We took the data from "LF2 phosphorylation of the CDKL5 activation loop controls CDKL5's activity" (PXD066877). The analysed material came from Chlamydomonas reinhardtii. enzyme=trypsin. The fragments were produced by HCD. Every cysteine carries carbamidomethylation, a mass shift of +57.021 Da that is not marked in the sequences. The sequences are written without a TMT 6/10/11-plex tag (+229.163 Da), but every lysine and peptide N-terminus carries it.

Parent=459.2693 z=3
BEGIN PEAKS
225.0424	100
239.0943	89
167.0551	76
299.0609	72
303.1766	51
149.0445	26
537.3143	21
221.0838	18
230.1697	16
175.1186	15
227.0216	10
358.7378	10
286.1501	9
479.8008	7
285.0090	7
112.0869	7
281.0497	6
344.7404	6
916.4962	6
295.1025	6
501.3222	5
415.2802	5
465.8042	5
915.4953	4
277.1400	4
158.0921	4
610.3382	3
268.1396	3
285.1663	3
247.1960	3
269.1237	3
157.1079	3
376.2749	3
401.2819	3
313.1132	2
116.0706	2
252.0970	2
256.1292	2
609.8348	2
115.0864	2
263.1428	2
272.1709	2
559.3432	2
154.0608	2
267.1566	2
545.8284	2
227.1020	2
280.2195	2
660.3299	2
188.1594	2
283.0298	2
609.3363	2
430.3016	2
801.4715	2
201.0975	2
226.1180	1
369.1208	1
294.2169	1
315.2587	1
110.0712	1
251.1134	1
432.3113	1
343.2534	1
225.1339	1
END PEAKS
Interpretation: KELEDQR (0.99)
Modifications: only the fixed ones | Theoretical neutral mass: 1374.7873 Da | Precursor error: -0.9 ppm | Explained intensity: 23% | Bonds covered: 6 of 6 | Neutral mass: 1374.786 Da
Peak identities: {"175.1186": "y1", "303.1766": "y2", "660.3299": "y5", "294.2169": "b1 2+", "358.7378": "b2 2+", "415.2802": "b3 2+", "479.8008": "b4 2+", "537.3143": "b5 2+", "157.1079": "y1-H2O", "158.0921": "y1-NH3", "285.1663": "y2-H2O", "286.1501": "y2-NH3", "112.0869": "imm(R-NH3)", "230.1697": "tag ion"}